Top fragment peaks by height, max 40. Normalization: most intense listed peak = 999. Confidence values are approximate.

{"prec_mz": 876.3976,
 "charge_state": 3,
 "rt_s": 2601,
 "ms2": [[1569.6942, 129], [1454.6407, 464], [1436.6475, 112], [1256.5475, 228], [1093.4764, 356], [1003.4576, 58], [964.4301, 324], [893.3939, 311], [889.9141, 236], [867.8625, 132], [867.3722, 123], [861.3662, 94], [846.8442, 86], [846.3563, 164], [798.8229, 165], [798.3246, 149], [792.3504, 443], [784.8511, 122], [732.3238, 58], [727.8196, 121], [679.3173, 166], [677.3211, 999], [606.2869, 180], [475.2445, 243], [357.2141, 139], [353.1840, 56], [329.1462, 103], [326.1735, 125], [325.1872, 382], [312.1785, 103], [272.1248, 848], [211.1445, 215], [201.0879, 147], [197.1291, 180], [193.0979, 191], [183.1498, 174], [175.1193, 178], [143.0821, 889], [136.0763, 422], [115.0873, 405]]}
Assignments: 175.1193 is y1; 312.1785 is y2; 475.2445 is y3; 606.2869 is y4; 677.3211 is y5; 792.3504 is y6; 893.3939 is y7; 964.4301 is y8; 1093.4764 is y9; 1256.5475 is y10; 1454.6407 is y12; 727.8196 is y12(2+); 784.8511 is y13(2+); 889.9141 is y15(2+); 143.0821 is b2; 272.1248 is b3; 1436.6475 is y12-H2O; 115.0873 is a2; 183.1498 is PI-CO internal; 201.0879 is AE internal; 211.1445 is PI internal; 325.1872 is PIN internal; 326.1735 is DPI internal; 136.0763 is imm Y
Peptide: AAEIGYEDPINPTYEATN(+0.98)AMYHR (confidence 0.99)
Modified residues: deamidation on N18
Chemical formula: C115H167N29O40S
Theoretical neutral mass: 2626.1646 Da
Matched intensity: 80%
Bonds covered: 15 of 22
Taxon: Homo sapiens

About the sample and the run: Sample from Homo sapiens. Protein cleavage by trypsin. Fragmentation: HCD.